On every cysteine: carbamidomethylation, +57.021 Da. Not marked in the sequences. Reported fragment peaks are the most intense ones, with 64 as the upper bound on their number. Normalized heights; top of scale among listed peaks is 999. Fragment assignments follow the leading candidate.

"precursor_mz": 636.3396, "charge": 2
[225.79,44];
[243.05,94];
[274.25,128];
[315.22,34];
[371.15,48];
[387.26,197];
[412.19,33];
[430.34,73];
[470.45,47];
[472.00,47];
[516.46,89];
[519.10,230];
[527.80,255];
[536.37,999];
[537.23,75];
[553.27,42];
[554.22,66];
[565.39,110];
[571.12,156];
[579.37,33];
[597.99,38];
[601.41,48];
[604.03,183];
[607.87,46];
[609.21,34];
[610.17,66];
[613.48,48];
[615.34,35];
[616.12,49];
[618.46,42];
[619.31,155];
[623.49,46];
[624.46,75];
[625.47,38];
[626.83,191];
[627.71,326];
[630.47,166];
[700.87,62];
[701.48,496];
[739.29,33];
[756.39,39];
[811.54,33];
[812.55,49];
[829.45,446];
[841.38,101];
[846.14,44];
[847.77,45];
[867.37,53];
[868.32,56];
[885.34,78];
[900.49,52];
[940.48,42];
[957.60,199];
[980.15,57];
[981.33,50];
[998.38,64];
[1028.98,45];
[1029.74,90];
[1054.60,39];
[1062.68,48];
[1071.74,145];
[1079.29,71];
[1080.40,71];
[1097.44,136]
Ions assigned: y2 274.25, y3 387.26, y4 516.46, y5 630.47, y6 701.48, y7 829.45, y8 957.60, y9 1071.74, y9(2+) 536.37, b3 315.22, b5 571.12, b7 756.39, b8 885.34, b10 1097.44, y5-NH3 613.48, y7-H2O 811.54, y7-NH3 812.55, y8-NH3 940.48, y9-NH3 1054.60, b5-H2O 553.27, b5-NH3 554.22, b6-H2O 624.46, b8-H2O 867.37, parent-H2O(2+) 627.71
Top candidate: SINQQANEIVR (99%)
Modified residues: none; Calculated mass: 1270.6630 Da; Mass error: +1.3 ppm; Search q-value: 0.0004; Species: Anaerotignum neopropionicum; Precursor neutral mass: 1270.665 Da

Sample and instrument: The study covers Acetobacterium wieringae and Anaerotignum neopropionicum DSM 3847. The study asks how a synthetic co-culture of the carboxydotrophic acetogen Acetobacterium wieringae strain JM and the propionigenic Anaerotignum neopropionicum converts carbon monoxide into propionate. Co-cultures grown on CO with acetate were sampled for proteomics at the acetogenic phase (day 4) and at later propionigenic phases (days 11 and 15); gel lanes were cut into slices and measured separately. Sample conditions: strain: Acetobacterium wieringae strain JM + Anaerotignum neopropionicum DSM 3847; material: cell pellet; treatment: carbon monoxide with 20 mM acetate; medium: basal medium with 1 mM formate, 0.1 g/L yeast extract, 20 mM acetate, CO/N2/CO2 (50:30:20) headspace; time: day 15; extract: SDS lysate, in-gel trypsin digest; fraction: gel slice 1. Peptides were produced with trypsin as the protease. MS/MS on LTQ Orbitrap, fragmentation by CID. Fragment tolerance: 0.5 m/z.